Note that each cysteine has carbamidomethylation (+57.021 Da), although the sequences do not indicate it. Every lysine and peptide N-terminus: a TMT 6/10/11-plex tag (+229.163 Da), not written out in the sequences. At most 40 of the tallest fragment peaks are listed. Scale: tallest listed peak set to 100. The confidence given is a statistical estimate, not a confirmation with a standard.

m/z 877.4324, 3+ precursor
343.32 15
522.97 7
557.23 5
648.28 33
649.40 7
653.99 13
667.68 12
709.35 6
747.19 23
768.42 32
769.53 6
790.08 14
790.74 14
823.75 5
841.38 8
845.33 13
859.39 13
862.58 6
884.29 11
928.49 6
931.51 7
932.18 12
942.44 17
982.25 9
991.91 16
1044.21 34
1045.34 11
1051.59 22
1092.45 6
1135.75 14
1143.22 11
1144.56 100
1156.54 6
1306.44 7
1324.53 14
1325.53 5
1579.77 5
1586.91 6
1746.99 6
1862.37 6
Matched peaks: 648.28 = y7 | 747.19 = y8 | 884.29 = y9 | 1044.21 = y10 | 522.97 = y10^2+ | 1143.22 = y11 | 1306.44 = y12 | 1579.77 = y15 | 790.74 = y15^2+ | 932.18 = y18^2+ | 982.25 = y19^2+ | 1144.56 = y22^2+ | 343.32 = b1 | 768.42 = b5 | 1051.59 = b8 | 1324.53 = b11 | 1586.91 = b13 | 942.44 = b15^2+ | 991.91 = b16^2+ | 1092.45 = b18^2+ | 1156.54 = b20^2+ | 709.35 = y13-H2O^2+ | 653.99 = y12^2+ or b11-H2O^2+ | 1135.75 = y22-H2O^2+ or y22-NH3^2+ | 649.40 = y7 isotope | 769.53 = b5 isotope | 1045.34 = y10 isotope | 1325.53 = b11 isotope
Proposed sequence: IPQVTPADSGEYVCHVSNGAGSR
Match probability: 99%
Not ruled out: nothing close
PTMs: only the fixed ones
Formula: C108[13C]4H177N32[15N]O38S
Error: -0.1 ppm
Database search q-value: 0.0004
Source protein: Basement membrane-specific heparan sulfate proteoglycan core protein (HSPG2, P98160)
Residues: 2587-2609
Species: Homo sapiens
Observed mass: 2629.275 Da
Order not fixed by the main ion series: P2-V4, P6-D8, S9-E11, S17-N18, G19-A20, G21-R23

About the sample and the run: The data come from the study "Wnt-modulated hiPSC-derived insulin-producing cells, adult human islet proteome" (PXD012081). The origin of the sample is Homo sapiens. Conditions of this sample: run type: fraction series; material: hiPSC-derived pancreatic endocrine cells and adult pancreatic islets (mixed in TMT pool); extract: basic pH reversed-phase peptide fraction. Proteins were cut into peptides with trypsin. MS2 spectra: CID, acquired on Orbitrap Fusion. Low-resolution MS/MS; allow 0.5 m/z on fragment masses.